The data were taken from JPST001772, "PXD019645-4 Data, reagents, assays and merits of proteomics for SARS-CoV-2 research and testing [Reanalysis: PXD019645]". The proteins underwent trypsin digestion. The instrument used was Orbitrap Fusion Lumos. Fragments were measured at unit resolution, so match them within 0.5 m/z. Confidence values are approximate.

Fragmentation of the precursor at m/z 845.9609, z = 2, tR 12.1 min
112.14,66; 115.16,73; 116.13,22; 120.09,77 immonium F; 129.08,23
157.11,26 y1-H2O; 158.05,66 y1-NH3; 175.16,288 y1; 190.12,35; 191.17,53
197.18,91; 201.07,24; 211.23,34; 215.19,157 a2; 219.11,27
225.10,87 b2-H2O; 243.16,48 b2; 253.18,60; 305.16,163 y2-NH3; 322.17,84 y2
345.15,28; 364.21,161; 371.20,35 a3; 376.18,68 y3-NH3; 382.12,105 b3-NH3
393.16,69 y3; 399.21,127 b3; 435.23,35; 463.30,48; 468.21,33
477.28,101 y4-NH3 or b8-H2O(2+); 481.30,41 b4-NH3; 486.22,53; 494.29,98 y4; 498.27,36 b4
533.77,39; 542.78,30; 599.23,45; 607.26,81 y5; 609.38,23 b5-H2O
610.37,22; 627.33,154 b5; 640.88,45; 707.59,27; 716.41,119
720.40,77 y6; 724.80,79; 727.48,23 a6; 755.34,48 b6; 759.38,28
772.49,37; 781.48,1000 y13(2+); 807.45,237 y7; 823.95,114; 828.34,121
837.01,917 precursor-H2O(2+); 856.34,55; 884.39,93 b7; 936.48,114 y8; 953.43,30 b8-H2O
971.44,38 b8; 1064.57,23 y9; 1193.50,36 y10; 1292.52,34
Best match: ELRVEQESLLTAFR
ID confidence: 99%
Other candidates: none
Elemental formula: C74H123N21O24 | Precursor error: +1.3 ppm | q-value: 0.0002 | Residues the ladder does not order: none